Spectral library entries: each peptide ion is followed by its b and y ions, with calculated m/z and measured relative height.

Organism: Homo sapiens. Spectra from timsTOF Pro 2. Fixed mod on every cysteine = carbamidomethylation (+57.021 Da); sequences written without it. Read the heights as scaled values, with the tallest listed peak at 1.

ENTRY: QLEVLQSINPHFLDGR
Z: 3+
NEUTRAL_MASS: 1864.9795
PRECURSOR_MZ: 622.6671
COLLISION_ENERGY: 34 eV
- m_z 232.140 i 0.534 ion y2
- m_z 347.167 i 0.506 ion y3
- m_z 371.193 i 0.199 ion b3
- m_z 372.693 i 0.699 ion y6^2
- m_z 421.219 i 1.000 ion y7^2
- m_z 460.251 i 0.602 ion y4
- m_z 534.783 i 0.312 ion y9^2
- m_z 578.299 i 0.483 ion y10^2
- m_z 583.345 i 0.273 ion b5
- m_z 607.320 i 0.284 ion y5
- m_z 642.328 i 0.494 ion y11^2
- m_z 698.870 i 0.455 ion y12^2
- m_z 744.379 i 0.267 ion y6
- m_z 748.404 i 0.460 ion y13^2
- m_z 812.926 i 0.136 ion y14^2
- m_z 841.432 i 0.494 ion y7
- m_z 846.441 i 0.472 ion b15^2
- m_z 955.474 i 0.295 ion y8
- m_z 1068.558 i 0.295 ion y9
- m_z 1155.591 i 0.557 ion y10
- m_z 1283.649 i 0.358 ion y11
- m_z 1396.733 i 0.330 ion y12
END

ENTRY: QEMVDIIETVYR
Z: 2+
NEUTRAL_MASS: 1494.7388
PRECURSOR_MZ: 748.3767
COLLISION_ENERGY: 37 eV
- m_z 258.108 i 0.395 ion b2
- m_z 338.182 i 0.581 ion y2
- m_z 389.149 i 0.305 ion b3
- m_z 437.251 i 0.222 ion y3
- m_z 488.217 i 0.234 ion b4
- m_z 538.298 i 0.341 ion y4
- m_z 603.244 i 0.341 ion b5
- m_z 667.341 i 1.000 ion y5
- m_z 716.328 i 0.311 ion b6
- m_z 780.425 i 0.886 ion y6
- m_z 829.412 i 0.198 ion b7
- m_z 893.509 i 0.521 ion y7
- m_z 1008.536 i 0.311 ion y8
- m_z 1059.503 i 0.126 ion b9
- m_z 1107.604 i 0.240 ion y9
- m_z 1238.645 i 0.401 ion y10
- m_z 1367.688 i 0.126 ion y11
END

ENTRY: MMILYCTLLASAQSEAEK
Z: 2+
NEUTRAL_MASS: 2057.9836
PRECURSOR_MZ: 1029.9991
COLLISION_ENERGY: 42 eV
- m_z 263.088 i 0.709 ion b2
- m_z 376.172 i 0.490 ion b3
- m_z 476.235 i 0.316 ion y4
- m_z 489.256 i 0.368 ion b4
- m_z 563.267 i 0.807 ion y5
- m_z 652.320 i 0.406 ion b5
- m_z 691.326 i 0.329 ion y6
- m_z 762.363 i 0.303 ion y7
- m_z 812.350 i 0.206 ion b6
- m_z 849.395 i 0.645 ion y8
- m_z 920.432 i 1.000 ion y9
- m_z 1026.482 i 0.394 ion b8
- m_z 1033.516 i 0.200 ion y10
- m_z 1139.566 i 0.361 ion b9
- m_z 1146.600 i 0.148 ion y11
- m_z 1210.603 i 0.168 ion b10
- m_z 1247.648 i 0.413 ion y12
- m_z 1297.635 i 0.213 ion b11
- m_z 1570.742 i 0.452 ion y14
END

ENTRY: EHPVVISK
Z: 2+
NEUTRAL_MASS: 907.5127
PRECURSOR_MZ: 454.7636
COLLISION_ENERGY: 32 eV
- m_z 234.145 i 0.938 ion y2
- m_z 347.229 i 0.544 ion y3
- m_z 446.297 i 0.562 ion y4
- m_z 463.230 i 1.000 ion b4
- m_z 642.419 i 0.196 ion y6
END

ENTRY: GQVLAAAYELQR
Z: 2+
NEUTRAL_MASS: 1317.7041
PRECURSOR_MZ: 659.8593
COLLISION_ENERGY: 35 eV
- m_z 285.156 i 0.913 ion b3
- m_z 416.262 i 0.554 ion y3
- m_z 611.351 i 0.533 ion b7
- m_z 708.367 i 0.413 ion y5
- m_z 774.414 i 0.467 ion b8
- m_z 779.405 i 1.000 ion y6
- m_z 850.442 i 0.522 ion y7
- m_z 903.457 i 0.402 ion b9
- m_z 921.479 i 0.457 ion y8
- m_z 1016.541 i 0.326 ion b10
- m_z 1034.563 i 0.489 ion y9
- m_z 1133.631 i 0.120 ion y10
END